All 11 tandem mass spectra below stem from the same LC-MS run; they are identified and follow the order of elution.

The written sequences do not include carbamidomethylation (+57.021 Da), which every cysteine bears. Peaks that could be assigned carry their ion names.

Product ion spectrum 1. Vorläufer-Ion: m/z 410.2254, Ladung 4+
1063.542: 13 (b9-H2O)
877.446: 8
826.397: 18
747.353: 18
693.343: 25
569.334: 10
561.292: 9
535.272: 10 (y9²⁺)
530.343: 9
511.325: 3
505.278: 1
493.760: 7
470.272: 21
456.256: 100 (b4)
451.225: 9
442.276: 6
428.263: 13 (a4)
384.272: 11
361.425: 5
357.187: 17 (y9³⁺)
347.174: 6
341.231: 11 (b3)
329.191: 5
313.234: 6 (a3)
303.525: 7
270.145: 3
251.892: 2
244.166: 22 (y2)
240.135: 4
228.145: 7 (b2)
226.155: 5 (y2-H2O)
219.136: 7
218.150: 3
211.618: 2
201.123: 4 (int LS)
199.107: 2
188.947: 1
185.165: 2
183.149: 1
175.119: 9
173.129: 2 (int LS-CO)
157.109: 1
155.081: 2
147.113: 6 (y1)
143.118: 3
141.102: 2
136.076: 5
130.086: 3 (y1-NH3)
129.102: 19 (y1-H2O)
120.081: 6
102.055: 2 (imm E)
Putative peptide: RALDLSCKHEALPK, probability 90%

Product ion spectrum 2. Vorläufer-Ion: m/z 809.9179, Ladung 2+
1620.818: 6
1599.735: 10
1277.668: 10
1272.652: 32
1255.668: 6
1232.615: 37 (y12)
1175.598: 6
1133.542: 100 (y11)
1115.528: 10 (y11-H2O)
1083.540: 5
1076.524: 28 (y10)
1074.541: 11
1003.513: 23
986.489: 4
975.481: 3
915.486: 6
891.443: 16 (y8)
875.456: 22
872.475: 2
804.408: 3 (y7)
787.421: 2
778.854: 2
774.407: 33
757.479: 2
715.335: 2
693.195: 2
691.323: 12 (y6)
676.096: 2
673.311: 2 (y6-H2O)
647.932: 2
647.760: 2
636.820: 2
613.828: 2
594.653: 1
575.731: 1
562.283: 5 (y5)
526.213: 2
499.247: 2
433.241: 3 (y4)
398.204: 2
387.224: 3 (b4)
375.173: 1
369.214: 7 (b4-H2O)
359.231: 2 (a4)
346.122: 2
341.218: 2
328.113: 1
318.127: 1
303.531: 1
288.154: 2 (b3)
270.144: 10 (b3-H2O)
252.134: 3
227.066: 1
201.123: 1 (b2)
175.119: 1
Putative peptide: VTSVVGGQSIEEQGTK, probability 99%

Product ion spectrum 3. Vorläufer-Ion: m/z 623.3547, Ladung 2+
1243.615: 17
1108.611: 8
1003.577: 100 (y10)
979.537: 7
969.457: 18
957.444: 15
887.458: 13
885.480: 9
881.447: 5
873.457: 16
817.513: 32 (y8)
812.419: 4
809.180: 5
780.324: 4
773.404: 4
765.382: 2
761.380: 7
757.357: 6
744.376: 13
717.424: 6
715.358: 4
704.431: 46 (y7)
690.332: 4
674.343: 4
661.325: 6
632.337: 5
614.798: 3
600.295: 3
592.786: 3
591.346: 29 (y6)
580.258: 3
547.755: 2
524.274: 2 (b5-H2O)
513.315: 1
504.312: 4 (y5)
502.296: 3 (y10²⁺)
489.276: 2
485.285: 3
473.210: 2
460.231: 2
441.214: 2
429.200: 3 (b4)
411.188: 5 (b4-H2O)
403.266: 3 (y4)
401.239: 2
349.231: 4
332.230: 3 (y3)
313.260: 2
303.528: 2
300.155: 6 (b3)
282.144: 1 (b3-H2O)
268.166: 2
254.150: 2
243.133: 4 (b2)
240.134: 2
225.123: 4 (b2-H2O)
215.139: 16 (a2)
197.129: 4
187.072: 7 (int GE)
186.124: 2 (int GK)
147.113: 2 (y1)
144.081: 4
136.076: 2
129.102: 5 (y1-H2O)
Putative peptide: EIGEILSTAGKK, probability 99%

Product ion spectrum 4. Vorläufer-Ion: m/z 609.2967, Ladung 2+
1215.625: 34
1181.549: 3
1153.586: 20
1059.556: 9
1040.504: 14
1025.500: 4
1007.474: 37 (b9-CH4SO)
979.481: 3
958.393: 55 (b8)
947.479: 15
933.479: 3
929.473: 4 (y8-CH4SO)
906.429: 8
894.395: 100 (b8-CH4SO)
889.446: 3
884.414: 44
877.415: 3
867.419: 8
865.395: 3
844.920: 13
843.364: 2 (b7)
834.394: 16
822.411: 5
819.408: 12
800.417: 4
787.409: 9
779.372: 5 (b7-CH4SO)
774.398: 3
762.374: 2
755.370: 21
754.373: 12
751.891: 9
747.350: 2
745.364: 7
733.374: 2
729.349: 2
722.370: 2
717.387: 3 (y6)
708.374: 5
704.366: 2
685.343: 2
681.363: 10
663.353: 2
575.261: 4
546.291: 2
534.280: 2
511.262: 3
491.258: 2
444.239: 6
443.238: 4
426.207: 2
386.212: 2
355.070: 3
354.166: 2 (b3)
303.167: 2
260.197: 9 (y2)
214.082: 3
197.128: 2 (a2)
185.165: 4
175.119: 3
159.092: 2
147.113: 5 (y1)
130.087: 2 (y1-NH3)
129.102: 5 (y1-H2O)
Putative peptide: (-17.03)-QLEM(+15.99)ARDDLK, probability 90%

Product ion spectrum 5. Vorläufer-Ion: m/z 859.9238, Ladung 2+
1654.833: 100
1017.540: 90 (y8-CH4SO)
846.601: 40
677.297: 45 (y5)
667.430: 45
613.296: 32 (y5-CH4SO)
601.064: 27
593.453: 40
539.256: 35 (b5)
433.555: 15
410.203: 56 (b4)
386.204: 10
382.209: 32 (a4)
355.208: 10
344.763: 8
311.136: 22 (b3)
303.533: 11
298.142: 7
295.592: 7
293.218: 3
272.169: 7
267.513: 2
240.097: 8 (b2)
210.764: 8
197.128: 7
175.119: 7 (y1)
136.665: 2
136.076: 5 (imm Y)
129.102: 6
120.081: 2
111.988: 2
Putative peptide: (-17.03)-QQAVEVYKLPEEM(+15.99)R, probability 90%

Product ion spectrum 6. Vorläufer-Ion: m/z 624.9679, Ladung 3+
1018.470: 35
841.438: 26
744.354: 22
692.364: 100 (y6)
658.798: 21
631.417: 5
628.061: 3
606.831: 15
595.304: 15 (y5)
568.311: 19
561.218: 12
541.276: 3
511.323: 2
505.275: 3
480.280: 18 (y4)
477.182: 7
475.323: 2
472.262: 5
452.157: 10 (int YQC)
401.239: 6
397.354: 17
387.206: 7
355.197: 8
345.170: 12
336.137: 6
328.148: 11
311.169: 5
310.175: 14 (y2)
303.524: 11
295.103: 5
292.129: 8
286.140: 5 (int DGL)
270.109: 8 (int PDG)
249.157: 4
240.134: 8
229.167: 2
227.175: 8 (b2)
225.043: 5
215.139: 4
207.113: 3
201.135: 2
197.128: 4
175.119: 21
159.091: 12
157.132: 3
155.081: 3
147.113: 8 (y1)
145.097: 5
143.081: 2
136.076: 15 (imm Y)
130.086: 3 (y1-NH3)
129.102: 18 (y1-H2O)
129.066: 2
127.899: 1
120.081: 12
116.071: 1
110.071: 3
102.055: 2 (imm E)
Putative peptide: IIYQCLNEM(+15.99)PDGLYK, probability 90%

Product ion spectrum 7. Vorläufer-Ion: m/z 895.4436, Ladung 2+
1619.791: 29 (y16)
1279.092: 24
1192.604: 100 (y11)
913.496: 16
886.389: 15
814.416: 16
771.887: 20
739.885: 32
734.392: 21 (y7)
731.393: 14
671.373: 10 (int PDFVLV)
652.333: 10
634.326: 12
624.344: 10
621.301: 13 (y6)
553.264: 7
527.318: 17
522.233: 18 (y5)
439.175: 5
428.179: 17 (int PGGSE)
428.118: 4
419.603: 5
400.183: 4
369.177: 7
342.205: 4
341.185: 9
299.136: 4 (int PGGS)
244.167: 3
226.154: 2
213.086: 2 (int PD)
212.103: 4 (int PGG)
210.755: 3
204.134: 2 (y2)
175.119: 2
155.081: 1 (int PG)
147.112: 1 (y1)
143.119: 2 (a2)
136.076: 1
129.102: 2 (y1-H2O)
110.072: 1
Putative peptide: AVPGGSEPDFVLVSCAGK, probability 90%

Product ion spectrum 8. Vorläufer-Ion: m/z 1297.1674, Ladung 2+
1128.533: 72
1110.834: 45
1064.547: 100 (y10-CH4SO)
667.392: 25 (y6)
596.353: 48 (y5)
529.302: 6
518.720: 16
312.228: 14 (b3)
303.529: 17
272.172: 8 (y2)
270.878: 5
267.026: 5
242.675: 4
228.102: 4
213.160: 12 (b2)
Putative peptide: VLVVGNPCNTNALIAM(+15.99)ENAPNIPR, probability 90%

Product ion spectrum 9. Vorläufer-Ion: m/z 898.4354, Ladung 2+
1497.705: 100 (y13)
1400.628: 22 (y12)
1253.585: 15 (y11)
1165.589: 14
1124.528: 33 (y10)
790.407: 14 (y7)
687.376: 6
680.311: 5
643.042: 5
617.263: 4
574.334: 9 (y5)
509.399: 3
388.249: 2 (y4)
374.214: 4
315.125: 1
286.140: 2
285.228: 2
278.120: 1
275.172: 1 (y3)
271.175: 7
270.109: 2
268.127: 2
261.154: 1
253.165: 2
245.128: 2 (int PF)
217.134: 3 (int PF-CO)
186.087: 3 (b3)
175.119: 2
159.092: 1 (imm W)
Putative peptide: GAGIPFEGNYSEWLGAK, probability 99%

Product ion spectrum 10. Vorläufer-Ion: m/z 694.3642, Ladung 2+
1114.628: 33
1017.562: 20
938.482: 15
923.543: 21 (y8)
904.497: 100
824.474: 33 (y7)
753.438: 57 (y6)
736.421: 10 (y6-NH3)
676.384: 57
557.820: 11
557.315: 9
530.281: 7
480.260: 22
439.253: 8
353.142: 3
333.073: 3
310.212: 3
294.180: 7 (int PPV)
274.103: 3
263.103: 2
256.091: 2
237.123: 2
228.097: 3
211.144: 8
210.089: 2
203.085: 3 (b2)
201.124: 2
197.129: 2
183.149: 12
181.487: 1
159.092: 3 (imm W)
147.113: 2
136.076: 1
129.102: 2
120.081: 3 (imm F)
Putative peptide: AMFDVAPPVVWR, probability 90%

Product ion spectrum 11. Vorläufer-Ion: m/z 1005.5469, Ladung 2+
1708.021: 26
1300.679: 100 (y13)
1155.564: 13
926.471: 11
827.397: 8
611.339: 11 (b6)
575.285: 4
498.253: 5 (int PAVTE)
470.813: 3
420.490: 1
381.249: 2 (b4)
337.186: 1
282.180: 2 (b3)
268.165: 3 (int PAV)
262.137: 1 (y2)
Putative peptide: IPAVTEVPPFSAAANAVLDK, probability 90%

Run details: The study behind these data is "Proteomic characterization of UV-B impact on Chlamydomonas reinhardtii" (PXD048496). Species sampled: Chlamydomonas reinhardtii. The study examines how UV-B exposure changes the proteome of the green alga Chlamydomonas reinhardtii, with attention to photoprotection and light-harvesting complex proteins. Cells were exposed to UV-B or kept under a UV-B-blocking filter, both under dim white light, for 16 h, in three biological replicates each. The sample: material: cells, membrane-enriched pellet; treatment: control (UV-B blocked); time: 16 h; medium: High Salt Medium. The protein sample was treated with trypsin for digestion. The peptides were measured on Q Exactive HF.